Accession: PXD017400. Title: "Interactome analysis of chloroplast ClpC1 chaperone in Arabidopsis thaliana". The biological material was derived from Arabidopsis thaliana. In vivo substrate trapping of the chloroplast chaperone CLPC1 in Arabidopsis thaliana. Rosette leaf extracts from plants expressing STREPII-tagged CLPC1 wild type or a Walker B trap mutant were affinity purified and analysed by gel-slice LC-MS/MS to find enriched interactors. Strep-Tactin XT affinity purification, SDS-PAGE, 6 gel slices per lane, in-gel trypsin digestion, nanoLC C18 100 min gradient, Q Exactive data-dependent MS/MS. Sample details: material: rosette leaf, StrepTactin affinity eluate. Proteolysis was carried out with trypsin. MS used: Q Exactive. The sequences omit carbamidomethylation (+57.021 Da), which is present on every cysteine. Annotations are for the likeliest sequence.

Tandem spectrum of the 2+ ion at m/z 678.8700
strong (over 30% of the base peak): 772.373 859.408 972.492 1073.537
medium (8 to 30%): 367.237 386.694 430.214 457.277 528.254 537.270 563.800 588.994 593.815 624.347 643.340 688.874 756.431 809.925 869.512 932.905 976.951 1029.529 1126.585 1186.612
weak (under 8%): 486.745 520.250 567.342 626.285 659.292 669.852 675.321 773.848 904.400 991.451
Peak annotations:
ion	m/z
b4-H2O	367.237
y6²⁺	386.694
y8²⁺	486.745
y4	528.254
y9²⁺	537.270
y10²⁺	593.815
y5	675.321
y6	772.373
y7	859.408
y8	972.492
y9	1073.537
y10	1186.612
Best hit: GLLTLSPFHSER
Confidence: high
Modifications: none | Chemical formula: C61H97N17O18 | Calculated monoisotopic mass: 1355.7197 Da | Share of listed intensity explained: 59% | Bond coverage: 7 of 11 | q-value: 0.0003 | Protein: 26S proteasome non-ATPase regulatory subunit 2 homolog A (RPN1A, Q9SIV2) | Position in protein: 756-767 | Species: Arabidopsis thaliana | Precursor neutral mass: 1355.725 Da